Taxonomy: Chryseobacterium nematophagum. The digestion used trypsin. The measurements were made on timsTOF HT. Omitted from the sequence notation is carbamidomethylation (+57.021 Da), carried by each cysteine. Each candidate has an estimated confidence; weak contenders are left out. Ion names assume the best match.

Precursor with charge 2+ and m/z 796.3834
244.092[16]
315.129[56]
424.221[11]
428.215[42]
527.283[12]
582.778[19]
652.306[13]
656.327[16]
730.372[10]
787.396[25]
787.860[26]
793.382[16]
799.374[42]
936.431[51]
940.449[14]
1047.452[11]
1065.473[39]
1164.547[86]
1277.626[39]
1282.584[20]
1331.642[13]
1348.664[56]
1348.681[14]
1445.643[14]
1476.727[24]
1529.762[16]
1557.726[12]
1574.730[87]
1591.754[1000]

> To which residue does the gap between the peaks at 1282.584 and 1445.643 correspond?
The spacing of 163.059 matches tyrosine (Y), whose residue mass is 163.063.

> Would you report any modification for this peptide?
No, nothing to report.

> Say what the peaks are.
mz,ion
424.221,y3
652.306,y5
799.374,y6
936.431,y7
1065.473,y8
1164.547,y9
582.778,y9^2
1277.626,y10
1348.664,y11
1476.727,y12
244.092,b2
315.129,b3
428.215,b4
527.283,b5
656.327,b6
793.382,b7
940.449,b8
1282.584,b11
1445.643,b12
1047.452,y8-18
1331.642,y11-17
787.860,precursor-17^2
1591.754,precursor

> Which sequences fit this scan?
- DQAIVEHFNNNYK [99%]